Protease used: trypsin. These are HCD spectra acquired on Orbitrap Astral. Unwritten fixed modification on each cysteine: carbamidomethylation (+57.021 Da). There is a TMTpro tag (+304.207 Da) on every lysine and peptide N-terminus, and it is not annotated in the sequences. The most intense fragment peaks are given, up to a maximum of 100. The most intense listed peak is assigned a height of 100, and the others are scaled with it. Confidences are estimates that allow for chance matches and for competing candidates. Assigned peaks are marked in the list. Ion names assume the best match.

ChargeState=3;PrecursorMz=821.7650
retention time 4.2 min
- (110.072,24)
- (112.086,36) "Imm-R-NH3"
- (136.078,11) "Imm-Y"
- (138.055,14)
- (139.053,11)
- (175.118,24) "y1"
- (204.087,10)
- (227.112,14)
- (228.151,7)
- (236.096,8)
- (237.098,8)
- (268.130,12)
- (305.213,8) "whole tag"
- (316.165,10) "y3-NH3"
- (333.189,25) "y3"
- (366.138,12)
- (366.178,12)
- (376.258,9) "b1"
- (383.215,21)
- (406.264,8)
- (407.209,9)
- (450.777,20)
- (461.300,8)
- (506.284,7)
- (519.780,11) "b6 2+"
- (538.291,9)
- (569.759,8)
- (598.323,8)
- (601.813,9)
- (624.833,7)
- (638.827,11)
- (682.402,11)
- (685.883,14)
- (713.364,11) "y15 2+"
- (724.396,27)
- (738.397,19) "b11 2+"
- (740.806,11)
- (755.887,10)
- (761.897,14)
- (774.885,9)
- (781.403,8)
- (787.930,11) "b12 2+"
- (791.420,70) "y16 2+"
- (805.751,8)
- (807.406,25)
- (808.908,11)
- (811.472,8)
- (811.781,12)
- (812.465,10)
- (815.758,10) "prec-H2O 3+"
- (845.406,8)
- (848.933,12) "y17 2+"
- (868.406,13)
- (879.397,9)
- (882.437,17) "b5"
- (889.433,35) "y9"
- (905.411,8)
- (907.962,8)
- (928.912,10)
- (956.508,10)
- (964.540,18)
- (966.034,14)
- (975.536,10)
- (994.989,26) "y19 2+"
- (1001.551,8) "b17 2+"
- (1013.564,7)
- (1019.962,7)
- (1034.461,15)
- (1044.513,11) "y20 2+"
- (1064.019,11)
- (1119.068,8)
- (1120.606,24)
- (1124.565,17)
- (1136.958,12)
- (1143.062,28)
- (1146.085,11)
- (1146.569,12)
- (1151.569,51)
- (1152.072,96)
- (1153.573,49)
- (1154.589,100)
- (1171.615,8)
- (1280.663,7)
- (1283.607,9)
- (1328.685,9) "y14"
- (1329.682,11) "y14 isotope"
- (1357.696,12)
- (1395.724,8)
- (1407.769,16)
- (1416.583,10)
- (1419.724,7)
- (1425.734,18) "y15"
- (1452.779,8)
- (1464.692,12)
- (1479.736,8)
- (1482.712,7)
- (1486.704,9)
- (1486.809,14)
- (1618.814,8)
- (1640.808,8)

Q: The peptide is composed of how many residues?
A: Its length is 21 residues.

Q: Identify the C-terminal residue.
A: Residue: arginine (R).

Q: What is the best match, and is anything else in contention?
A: AVYEDRPPGSVVPTSAAEASR
Match probability: 99%